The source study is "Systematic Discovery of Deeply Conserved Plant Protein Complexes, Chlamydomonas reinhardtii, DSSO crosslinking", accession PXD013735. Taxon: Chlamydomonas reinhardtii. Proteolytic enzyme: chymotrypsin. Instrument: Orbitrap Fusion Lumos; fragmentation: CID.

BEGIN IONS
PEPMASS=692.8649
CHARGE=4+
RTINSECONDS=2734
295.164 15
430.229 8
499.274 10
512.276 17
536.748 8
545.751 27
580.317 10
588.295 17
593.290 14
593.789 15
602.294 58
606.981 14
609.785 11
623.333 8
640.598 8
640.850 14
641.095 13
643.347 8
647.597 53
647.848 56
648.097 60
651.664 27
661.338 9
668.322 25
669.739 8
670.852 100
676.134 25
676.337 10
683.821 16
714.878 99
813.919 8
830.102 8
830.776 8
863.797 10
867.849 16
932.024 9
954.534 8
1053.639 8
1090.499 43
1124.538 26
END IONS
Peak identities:
| m/z | ion |
|---|---|
| 670.85 | y(11)++ |
| 714.88 | b(13)++ |
| 830.10 | b(22)+++ |
Peptide: REMIESGVIKLGDKRGESKC(cam)TLVY
Certainty: 60%
Observed mass: 2767.430 Da